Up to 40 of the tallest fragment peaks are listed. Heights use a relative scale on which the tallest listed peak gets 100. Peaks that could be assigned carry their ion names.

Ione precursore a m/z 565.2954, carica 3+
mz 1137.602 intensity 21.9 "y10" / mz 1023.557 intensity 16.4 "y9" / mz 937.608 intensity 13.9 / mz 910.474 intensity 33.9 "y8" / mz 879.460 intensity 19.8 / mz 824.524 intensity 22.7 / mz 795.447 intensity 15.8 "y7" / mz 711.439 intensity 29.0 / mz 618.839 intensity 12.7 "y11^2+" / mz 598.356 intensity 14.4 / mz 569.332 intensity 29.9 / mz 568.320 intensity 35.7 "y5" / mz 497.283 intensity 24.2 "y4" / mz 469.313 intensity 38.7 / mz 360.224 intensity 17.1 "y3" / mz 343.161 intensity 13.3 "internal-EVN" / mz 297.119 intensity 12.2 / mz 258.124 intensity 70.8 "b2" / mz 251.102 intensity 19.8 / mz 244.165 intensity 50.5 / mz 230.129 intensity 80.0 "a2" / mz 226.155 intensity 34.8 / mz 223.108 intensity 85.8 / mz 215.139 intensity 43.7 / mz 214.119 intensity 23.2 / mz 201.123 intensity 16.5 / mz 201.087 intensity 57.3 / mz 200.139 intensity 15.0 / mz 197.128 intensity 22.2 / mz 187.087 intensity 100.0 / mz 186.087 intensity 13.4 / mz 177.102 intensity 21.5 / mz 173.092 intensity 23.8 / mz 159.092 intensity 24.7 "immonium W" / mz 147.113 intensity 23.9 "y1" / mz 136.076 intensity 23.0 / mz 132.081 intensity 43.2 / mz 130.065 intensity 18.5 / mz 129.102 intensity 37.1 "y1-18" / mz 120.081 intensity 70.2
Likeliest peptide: AWAEVNLDNIAHNVK
Match probability: 0.99
Chemical formula: C75H116N22O23
Precursor error: +3.5 ppm
Matched intensity: 33%
Backbone bonds with an ion: 10 of 14
Observed mass: 1692.864 Da
Stretches of unproven order: A1-W2, A3-E4, N9-I10, N13-V14

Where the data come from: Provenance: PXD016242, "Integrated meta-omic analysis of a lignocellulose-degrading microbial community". Experimental condition: organism: SEM1b microbial consortium (Ruminiclostridium thermocellum, Coprothermobacter proteolyticus, Methanothermobacter thermautotrophicus and others); material: cells from culture; medium: spruce cellulose medium; time: 23 h. Proteins were digested with trypsin. Mass spectrometer: Q Exactive. Fragmentation method: HCD.